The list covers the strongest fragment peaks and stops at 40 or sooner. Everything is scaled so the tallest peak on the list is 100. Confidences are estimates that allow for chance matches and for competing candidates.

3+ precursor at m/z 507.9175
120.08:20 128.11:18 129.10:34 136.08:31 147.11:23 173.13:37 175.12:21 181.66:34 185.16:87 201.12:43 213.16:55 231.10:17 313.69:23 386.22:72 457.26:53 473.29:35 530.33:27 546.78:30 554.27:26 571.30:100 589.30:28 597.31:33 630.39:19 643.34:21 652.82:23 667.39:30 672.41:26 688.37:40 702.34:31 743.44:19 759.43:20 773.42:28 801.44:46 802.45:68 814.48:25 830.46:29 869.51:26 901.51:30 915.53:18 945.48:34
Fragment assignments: 175.12 -> y1, 386.22 -> y4, 571.30 -> y6, 702.34 -> y7, 213.16 -> b2, 554.27 -> y6-NH3, 185.16 -> a2, 136.08 -> immonium Y
Proposed sequence: IVESYDLMNAGGPR
Match confidence: strong
Alternative assignments: none close
PTMs: none; Monoisotopic mass: 1520.7293 Da; Share of listed intensity explained: 31%; Protein: 3-oxoacyl-[acyl-carrier-protein] synthase 1 (kasA, P9WQD9); Location: 122-135; Species: Mycobacterium tuberculosis; Observed mass: 1520.731 Da; Order taken from the database: I1-V2, E3-L7, N9-A10, G11-P13

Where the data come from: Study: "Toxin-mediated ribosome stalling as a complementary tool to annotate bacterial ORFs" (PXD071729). Sample from Mycobacterium tuberculosis H37Rv. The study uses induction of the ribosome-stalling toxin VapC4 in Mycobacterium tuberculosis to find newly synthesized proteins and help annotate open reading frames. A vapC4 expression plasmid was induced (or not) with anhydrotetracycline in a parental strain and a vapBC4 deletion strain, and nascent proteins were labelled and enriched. Digestion of the proteins employed trypsin. Run on Orbitrap Eclipse.